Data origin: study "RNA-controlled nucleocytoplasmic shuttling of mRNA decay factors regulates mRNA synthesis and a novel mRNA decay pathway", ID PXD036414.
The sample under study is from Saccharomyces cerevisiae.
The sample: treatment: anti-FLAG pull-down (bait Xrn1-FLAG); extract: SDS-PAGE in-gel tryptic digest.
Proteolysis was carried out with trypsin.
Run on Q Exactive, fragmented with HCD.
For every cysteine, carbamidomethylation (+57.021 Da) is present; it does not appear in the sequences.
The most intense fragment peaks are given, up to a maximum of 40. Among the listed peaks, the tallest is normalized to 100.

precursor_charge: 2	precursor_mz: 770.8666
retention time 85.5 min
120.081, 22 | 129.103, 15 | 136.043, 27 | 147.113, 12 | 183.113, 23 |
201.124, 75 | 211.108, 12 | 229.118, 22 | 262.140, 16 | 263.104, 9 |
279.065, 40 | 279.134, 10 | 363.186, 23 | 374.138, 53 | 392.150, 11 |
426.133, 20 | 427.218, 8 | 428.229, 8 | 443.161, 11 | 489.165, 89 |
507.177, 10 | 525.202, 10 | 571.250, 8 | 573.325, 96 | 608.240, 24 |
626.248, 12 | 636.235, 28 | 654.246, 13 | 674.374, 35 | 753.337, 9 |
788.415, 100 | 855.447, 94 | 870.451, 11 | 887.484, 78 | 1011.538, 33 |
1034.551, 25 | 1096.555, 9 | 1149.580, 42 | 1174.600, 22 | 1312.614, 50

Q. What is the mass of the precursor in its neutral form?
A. With 1.00728 as the proton mass, (m/z − 1.00728) × 2 = 1539.719 Da.

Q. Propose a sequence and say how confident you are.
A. EVM(diox)DFVNTPLTDK [90%]

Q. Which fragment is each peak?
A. imm. F 120.08 | y1-H2O 129.10 | y1 147.11 | a2 201.12 | b2-H2O 211.11 | b2 229.12 | y2 262.14 | int(DF) 263.10 | int(M(diox)D) 279.07 | y3 363.19 | b3-H2O 374.14 | b3 392.15 | int(M(diox)DF) 426.13 | int(PLTD) 427.22 | b4-H2O 489.17 | b4 507.18 | int(VM(diox)DF) 525.20 | y5 573.33 | a5 626.25 | b5-H2O 636.24 | b5 654.25 | y6 674.37 | y7 788.42 | y8-NH3 870.45 | y8 887.48 | y9 1034.55 | y10 1149.58 | y11 1312.61

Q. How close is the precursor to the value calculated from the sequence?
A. The calculated value is m/z 770.8636, and the resulting error is +3.9 ppm.

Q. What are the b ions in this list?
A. b2, b3, b4 and b5.